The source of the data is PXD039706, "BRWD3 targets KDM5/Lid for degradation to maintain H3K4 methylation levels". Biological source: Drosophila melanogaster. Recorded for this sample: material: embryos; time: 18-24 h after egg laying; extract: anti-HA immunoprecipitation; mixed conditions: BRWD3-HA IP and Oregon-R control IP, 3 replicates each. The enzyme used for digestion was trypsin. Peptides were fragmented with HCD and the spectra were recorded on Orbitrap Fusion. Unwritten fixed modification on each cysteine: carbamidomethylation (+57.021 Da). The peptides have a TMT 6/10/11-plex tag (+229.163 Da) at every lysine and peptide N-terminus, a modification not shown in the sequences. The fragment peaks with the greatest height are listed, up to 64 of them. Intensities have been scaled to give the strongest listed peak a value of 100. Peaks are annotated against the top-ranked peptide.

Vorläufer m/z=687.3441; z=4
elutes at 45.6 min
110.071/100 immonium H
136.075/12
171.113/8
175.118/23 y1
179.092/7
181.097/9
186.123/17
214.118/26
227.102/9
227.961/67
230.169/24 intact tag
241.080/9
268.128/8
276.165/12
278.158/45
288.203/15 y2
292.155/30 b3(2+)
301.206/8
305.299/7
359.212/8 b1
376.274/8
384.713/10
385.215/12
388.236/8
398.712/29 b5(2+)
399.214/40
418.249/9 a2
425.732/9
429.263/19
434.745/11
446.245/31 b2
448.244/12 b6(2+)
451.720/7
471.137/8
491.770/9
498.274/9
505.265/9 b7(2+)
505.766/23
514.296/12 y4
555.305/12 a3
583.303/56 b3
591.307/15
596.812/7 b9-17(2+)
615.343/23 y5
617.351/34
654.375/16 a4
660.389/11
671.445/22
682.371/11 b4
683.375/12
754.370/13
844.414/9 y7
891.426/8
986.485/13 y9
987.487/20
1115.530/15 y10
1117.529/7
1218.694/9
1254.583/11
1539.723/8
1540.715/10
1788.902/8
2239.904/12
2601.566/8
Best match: ESHVNVNVTPTSHEAANDTPEIR, 99%
PTMs: only the fixed ones | Molecular formula: C112[13C]4H185N34[15N]O42 | Explained intensity: 43% | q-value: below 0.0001 | Order not fixed by the main ion series: V8-H13, N17-D18, P20-E21